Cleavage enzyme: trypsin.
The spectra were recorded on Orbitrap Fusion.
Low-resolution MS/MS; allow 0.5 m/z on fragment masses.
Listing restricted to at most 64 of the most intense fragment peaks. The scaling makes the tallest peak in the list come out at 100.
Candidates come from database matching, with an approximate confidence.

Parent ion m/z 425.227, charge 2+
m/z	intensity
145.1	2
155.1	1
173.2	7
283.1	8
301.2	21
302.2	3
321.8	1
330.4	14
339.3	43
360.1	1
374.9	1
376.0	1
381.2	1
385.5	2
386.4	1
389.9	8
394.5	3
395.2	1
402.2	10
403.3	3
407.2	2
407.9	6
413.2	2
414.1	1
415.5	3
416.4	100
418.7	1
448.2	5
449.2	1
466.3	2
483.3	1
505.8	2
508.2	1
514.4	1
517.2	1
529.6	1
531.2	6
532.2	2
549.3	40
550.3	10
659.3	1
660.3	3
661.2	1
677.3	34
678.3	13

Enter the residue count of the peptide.
Length: 8 residues.

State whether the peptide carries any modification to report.
No, nothing to report.

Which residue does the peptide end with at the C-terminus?
Lysine (K).

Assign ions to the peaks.
m/z 402.2: y4
m/z 549.3: y5 +F
m/z 677.3: y6 +Q
m/z 339.3: y6(2+)
m/z 389.9: y7(2+) +T
m/z 173.2: b2 +AT
m/z 448.2: b4 +QF
m/z 660.3: y6-NH3
m/z 330.4: y6-H2O(2+)
m/z 283.1: b3-H2O
m/z 145.1: a2
m/z 301.2: y3 or b3
m/z 416.4: parent-H2O(2+)
m/z 403.3: y4 M+1
m/z 449.2: b4 M+1
m/z 550.3: y5 M+1
m/z 661.2: y6-NH3 M+1
m/z 678.3: y6 M+1

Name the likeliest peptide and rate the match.
ATQFTPGK
Assignment confidence: 99%

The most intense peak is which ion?
m/z 416.4 represents parent-H2O(2+), namely the whole peptide after loss of water.

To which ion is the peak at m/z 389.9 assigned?
The peak at m/z 389.9 comes from y7(2+), that is, the last 7 residues (TQFTPGK), charge 2+.

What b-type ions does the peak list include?
b2 and b4.

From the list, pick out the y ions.
y4, y5, y6 and y7.